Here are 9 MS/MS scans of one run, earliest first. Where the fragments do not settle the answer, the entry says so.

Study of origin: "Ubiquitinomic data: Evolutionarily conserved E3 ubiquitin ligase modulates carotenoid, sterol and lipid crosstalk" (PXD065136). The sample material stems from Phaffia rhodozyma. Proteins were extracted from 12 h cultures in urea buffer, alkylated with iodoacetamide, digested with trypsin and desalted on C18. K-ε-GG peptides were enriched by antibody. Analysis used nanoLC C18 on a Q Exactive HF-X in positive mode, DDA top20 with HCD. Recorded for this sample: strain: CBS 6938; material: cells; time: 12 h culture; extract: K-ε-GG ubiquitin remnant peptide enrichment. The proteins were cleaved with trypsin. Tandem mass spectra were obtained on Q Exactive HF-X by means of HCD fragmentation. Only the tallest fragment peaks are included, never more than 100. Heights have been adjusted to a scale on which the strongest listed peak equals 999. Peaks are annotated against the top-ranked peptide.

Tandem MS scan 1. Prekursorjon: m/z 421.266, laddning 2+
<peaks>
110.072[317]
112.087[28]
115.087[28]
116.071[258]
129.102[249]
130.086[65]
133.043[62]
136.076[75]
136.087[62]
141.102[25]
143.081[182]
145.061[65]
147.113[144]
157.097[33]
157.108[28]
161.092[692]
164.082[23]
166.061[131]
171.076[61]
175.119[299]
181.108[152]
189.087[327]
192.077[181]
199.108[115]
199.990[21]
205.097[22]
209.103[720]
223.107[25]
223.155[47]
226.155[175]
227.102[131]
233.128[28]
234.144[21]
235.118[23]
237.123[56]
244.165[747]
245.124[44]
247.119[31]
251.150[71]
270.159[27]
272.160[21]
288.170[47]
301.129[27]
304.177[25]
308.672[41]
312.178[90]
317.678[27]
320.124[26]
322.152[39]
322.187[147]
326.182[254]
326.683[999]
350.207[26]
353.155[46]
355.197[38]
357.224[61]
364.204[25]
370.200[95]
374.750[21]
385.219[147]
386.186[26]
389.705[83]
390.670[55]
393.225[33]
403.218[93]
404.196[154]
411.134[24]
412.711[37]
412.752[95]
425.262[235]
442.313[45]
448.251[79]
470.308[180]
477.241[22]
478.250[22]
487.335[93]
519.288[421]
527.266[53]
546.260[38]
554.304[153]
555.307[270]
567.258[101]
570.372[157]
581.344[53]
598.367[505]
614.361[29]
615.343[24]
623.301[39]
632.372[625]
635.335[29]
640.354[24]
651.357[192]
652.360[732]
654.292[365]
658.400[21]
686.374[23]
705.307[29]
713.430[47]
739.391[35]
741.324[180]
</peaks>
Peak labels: no ion series assigned
Candidates: unknown

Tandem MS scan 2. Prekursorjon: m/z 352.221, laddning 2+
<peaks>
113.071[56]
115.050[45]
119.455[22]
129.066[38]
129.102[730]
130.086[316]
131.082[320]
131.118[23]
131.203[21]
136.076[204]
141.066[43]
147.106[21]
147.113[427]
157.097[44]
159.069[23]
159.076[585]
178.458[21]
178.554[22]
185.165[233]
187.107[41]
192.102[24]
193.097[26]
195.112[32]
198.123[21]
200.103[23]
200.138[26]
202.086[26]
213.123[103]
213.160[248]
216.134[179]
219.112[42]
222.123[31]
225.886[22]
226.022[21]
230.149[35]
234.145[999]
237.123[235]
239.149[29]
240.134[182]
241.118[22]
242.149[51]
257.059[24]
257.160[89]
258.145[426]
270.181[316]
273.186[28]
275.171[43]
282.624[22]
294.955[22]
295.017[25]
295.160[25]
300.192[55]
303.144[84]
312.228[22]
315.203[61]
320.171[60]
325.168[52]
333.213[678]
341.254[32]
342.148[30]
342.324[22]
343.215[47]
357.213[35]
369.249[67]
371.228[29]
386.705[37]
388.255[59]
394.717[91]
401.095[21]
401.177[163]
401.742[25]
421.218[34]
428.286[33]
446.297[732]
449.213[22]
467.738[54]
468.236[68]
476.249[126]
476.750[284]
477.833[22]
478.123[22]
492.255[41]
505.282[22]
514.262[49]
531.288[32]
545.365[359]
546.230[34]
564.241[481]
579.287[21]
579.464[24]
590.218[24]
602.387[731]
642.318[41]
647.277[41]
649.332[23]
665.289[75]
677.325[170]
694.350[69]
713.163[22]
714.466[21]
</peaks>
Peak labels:
* 147.113 = y1 +K
* 234.145 = y2 +S
* 333.213 = y3 +V
* 446.297 = y4 +I
* 545.365 = y5 +V
* 273.186 = y5 2+
* 602.387 = y6 +G
* 159.076 = b2 +TG
* 258.145 = b3 +V
* 371.228 = b4 +I
* 129.102 = y1-H2O
* 130.086 = y1-NH3
* 216.134 = y2-H2O
* 315.203 = y3-H2O
* 428.286 = y4-H2O
* 141.066 = b2-H2O
* 240.134 = b3-H2O
* 131.082 = a2
* 230.149 = a3
* 343.215 = precursor-H2O 2+
* 157.097 = GV internal
* 185.165 = VI-CO internal
* 187.107 = VS internal
* 213.160 = VI internal
* 270.181 = GVI internal
* 300.192 = IVS internal
* 312.228 = VIV internal
* 369.249 = GVIV internal
Candidates:
1. TGVIVSK: 0.95
Chemical formula: C31H58N8O10; Matched intensity: 67%; Protein match: 40S ribosomal protein S4 (A0A0F7SUM4)

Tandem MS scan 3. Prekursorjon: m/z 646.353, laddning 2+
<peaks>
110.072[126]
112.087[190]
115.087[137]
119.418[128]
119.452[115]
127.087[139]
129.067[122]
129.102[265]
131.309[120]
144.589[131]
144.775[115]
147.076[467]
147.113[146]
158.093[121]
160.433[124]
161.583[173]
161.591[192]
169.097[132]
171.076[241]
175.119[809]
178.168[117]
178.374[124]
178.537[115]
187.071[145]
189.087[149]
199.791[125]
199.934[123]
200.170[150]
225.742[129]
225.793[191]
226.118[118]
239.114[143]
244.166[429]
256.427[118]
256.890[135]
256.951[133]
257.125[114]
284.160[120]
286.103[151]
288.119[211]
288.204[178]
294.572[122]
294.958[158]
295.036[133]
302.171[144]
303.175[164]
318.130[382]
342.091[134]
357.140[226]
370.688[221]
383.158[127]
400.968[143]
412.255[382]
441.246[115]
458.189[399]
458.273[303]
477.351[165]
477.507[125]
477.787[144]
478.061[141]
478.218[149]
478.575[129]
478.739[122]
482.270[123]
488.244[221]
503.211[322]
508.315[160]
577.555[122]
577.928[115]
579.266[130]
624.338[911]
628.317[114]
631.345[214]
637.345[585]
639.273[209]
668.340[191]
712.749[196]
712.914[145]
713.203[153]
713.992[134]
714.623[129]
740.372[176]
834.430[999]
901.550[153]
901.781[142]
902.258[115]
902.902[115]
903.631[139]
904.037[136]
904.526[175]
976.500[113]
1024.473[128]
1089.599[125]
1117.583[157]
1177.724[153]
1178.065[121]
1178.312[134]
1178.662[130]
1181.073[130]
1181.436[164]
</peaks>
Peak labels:
* 175.119 = y1 +R
* 288.204 = y2 +I
* 834.430 = y8
* 189.087 = b2 +TS
* 302.171 = b3 +L
* 458.273 = b4 +R
* 1117.583 = b11
* 158.093 = y1-NH3
* 171.076 = b2-H2O
* 284.160 = b3-H2O
* 441.246 = b4-NH3
* 637.345 = precursor-H2O 2+
* 112.087 = immonium R-NH3
Candidates:
1. TSLRPTSSSSIR: 0.60

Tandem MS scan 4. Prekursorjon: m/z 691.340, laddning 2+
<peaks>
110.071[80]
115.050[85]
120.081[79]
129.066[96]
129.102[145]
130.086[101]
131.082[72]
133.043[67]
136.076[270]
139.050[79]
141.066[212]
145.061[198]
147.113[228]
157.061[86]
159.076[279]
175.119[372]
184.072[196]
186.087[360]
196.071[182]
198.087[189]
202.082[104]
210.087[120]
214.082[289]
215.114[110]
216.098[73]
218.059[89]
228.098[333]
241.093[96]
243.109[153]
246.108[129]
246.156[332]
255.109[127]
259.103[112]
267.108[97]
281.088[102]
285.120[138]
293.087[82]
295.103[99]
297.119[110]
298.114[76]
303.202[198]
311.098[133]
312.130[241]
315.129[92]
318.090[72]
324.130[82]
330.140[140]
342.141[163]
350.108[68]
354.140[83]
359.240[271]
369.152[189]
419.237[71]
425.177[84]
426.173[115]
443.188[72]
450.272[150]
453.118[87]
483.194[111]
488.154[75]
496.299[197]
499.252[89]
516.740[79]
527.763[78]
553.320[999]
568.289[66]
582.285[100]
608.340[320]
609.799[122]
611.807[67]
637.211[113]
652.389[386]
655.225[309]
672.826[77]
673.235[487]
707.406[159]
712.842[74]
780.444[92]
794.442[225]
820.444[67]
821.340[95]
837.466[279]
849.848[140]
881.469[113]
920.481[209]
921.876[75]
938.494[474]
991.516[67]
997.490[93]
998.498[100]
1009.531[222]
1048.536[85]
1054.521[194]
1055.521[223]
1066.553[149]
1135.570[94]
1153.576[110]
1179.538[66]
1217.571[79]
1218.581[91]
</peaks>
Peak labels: no ion series assigned
Candidates: no peptide assigned

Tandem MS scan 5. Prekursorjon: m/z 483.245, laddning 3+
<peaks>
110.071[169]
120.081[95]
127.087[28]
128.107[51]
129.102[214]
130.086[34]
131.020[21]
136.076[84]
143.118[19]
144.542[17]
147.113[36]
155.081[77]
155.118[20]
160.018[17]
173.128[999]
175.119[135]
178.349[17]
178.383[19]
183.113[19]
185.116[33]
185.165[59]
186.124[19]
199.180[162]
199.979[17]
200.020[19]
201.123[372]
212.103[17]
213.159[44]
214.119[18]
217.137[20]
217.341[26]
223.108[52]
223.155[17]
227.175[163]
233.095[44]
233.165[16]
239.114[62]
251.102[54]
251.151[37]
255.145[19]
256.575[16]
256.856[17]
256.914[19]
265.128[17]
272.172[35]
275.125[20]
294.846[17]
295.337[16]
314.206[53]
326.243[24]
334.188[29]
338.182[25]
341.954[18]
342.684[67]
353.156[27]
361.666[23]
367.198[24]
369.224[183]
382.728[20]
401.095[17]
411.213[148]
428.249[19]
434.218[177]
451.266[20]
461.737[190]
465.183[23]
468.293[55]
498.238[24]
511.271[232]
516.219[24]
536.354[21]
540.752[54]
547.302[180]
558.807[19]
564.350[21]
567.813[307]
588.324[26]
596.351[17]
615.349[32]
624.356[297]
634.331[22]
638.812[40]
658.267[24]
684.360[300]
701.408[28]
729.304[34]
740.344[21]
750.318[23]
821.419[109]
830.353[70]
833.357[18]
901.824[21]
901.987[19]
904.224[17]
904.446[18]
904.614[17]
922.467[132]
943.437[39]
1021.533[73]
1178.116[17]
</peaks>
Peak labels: no ion series assigned
Candidates: no reliable match
A peptide near this m/z would explain some peaks: TVILVTHHIGMAR (3+, m/z 483.28): y1 175.119, b2 201.123, b3 314.206, y4 434.218, y5 547.302, y6 684.360, y7 821.419, y8 922.467, y9 1021.533

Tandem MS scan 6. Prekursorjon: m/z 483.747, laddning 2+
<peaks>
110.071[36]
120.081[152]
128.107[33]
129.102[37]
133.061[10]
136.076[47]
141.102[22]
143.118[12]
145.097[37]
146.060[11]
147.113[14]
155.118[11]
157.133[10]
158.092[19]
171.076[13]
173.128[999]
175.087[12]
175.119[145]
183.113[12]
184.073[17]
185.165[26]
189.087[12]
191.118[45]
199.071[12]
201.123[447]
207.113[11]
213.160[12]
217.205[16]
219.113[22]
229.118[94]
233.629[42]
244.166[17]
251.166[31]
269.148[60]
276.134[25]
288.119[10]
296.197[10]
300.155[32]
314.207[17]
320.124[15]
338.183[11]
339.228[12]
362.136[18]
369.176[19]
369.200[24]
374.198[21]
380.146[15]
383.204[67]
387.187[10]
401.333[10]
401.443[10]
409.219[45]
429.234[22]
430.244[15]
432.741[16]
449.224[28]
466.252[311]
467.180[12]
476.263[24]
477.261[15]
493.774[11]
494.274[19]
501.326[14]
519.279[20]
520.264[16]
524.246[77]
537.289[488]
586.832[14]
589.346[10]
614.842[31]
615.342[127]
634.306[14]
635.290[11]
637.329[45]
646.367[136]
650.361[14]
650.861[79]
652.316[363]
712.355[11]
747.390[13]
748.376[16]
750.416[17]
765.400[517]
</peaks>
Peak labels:
* 175.119 = y1 +R
* 338.183 = y2 +Y
* 409.219 = y3 +A
* 524.246 = y4 +D
* 637.329 = y5 +L
* 750.416 = y6 +L
* 158.092 = y1-NH3
* 199.071 = b2-H2O
* 189.087 = a2
* 136.076 = immonium Y
Candidates:
1. ESLLDAYR: 0.85
Chemical formula: C42H67N11O15; Matched intensity: 8%; Protein match: Nucleolar GTPase/ATPase p130 (A0A0F7SJ29)

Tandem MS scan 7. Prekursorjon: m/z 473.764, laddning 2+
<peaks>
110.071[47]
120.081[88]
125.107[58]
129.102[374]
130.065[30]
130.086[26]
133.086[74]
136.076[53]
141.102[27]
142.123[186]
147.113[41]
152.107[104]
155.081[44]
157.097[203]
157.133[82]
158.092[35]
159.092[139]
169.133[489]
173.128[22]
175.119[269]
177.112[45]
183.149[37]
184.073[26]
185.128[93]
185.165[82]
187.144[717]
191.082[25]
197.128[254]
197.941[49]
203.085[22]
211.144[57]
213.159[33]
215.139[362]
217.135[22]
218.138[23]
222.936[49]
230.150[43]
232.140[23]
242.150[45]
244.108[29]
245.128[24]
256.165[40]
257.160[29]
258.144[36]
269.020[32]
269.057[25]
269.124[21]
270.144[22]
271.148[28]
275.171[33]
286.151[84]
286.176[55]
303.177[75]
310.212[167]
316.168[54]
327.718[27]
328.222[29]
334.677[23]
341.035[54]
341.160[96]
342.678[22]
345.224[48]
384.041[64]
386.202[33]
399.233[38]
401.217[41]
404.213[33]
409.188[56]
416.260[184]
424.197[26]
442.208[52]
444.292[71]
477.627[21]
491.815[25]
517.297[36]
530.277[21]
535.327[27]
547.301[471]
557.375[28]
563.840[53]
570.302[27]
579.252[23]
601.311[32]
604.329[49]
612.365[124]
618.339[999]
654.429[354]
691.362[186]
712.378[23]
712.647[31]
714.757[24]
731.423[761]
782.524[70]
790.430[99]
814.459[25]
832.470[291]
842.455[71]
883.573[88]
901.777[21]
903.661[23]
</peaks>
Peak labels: no ion series assigned
Candidates: none found
A peptide near this m/z would explain some peaks: LTIAMLQR (2+, m/z 473.28): y1 175.119, b2 215.139, y2 303.177, b3 328.222, y3 416.260, y4 547.301, y5 618.339, y6 731.423, y7 832.470

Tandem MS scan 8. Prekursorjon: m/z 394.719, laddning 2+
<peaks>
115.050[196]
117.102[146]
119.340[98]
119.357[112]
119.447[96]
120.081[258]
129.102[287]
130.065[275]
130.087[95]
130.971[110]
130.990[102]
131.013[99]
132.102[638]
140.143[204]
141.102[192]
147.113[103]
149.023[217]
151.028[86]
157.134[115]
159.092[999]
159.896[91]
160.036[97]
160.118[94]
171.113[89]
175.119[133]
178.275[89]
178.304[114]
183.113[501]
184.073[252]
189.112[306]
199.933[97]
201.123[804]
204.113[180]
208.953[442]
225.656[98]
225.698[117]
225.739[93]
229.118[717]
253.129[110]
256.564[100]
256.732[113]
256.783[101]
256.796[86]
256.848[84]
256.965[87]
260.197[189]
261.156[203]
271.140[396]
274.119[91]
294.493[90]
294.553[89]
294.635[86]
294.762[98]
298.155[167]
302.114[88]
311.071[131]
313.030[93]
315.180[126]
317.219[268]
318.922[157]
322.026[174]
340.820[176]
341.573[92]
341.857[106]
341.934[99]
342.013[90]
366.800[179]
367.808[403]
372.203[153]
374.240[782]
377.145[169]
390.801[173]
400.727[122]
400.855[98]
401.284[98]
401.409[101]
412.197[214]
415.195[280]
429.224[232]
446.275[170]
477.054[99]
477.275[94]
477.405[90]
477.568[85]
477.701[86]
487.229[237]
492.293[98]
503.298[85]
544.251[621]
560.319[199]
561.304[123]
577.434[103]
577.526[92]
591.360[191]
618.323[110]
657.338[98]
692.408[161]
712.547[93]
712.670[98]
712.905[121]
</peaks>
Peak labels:
* 147.113 = y1 +K
* 260.197 = y2 +L
* 317.219 = y3 +G
* 503.298 = y4 +W
* 560.319 = y5 +G
* 229.118 = b2 +DI
* 129.102 = y1-H2O
* 130.087 = y1-NH3
* 201.123 = a2
* 159.092 = immonium W
Candidates:
1. DIGWGLK: 0.70

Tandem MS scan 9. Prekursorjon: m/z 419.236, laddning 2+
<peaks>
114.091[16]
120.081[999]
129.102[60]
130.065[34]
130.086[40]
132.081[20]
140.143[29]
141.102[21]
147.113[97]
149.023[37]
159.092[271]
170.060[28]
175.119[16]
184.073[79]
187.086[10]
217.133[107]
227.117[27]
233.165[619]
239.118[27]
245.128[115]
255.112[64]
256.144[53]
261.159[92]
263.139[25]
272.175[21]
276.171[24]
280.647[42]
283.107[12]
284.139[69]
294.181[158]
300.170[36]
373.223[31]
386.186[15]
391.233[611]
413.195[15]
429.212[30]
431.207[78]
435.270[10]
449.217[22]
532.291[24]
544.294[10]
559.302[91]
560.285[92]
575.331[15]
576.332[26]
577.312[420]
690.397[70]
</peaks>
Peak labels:
* 175.119 = y1 +R
* 272.175 = y2 +P
* 373.223 = y3 +T
* 577.312 = y5 +FG
* 690.397 = y6 +I
* 261.159 = b2 +FI
* 559.302 = y5-H2O
* 560.285 = y5-NH3
* 280.647 = y5-NH3 2+
* 233.165 = a2
* 120.081 = immonium F
Candidates:
1. FIFGTPR: 0.70